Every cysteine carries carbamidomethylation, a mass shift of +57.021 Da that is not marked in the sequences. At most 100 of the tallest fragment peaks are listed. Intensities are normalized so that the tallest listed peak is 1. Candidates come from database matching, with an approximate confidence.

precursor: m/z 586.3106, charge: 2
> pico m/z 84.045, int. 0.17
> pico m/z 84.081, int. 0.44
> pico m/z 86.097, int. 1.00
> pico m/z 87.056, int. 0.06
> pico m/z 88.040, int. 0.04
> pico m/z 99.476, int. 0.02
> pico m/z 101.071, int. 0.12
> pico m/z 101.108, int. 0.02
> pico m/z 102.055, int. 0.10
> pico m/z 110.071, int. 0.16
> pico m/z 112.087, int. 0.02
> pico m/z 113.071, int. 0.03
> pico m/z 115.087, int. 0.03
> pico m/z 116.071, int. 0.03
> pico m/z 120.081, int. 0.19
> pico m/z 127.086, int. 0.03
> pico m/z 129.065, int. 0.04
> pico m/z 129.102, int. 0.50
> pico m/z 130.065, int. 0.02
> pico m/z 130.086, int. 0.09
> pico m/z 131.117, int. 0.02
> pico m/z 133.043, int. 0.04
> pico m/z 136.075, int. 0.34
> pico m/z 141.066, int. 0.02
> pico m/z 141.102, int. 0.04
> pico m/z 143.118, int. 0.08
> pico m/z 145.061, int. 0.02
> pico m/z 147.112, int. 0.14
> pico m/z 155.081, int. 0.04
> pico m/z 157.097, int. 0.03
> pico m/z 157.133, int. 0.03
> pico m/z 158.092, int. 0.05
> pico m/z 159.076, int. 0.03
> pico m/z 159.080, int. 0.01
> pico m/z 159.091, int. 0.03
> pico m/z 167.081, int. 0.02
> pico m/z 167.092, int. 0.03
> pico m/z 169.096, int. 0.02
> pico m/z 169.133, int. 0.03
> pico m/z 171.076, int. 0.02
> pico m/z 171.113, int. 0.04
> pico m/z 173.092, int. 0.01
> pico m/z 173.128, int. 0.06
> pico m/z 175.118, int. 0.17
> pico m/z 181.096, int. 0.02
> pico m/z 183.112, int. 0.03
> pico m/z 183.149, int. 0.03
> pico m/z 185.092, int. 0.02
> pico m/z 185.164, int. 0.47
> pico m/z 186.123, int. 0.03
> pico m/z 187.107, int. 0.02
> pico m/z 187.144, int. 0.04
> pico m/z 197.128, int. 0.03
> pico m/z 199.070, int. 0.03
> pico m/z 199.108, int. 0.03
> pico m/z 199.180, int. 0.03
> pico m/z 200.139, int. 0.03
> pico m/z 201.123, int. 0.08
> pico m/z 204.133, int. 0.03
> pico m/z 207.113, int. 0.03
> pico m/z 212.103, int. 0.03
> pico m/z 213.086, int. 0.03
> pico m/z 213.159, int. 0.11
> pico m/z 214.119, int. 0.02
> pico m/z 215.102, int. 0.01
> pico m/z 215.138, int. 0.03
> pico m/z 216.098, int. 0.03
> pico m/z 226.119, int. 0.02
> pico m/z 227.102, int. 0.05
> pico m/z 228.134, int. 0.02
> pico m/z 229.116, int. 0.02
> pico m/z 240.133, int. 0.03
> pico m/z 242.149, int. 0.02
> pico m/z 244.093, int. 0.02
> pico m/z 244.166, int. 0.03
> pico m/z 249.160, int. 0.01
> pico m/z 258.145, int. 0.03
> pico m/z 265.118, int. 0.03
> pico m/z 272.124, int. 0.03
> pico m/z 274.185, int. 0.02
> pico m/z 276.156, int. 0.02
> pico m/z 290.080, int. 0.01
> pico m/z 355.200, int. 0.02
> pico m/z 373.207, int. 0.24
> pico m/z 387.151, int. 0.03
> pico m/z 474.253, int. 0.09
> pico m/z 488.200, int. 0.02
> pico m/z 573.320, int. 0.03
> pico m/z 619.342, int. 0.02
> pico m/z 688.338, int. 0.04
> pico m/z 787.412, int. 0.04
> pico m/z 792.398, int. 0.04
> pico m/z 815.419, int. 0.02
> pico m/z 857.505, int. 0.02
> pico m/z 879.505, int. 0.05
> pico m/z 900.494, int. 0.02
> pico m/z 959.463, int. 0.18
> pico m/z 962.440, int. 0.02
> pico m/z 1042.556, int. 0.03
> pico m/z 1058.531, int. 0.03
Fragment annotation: y1+ (147.112); y2+ (276.156); y3+ (373.207); y4+ (474.253); y5+ (573.320); y6+ (688.338); y7+ (787.412); y9+ (959.463); y10+ (1058.531); b2+ (213.159); y1-H2O+ (129.102); y1-NH3+ (130.086); y2-H2O+ (258.145); y3-H2O+ (355.200); a2+ (185.164); internal VGD (272.124); internal GDVD (387.151); imm. E-H2O (84.045); imm. K-NH3 (84.081); imm. L/I (86.097); imm. D (88.040); imm. K (101.108); imm. E (102.055)
Suggested sequence: LVGDVDVTPEK (90%)
Calculated monoisotopic mass: 1170.6132 Da
Backbone bonds with an ion: 9 of 10
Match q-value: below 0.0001
From protein: Uncharacterized protein (PTTT1_LOCUS15101, A0A8J9S423)
Organism: Phaeodactylum tricornutum
Order not fixed by the main ion series: G3-D4

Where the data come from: Sample from Phaeodactylum tricornutum. Sample conditions: material: cells. The proteins had been digested by trypsin. Recorded on Q Exactive Plus.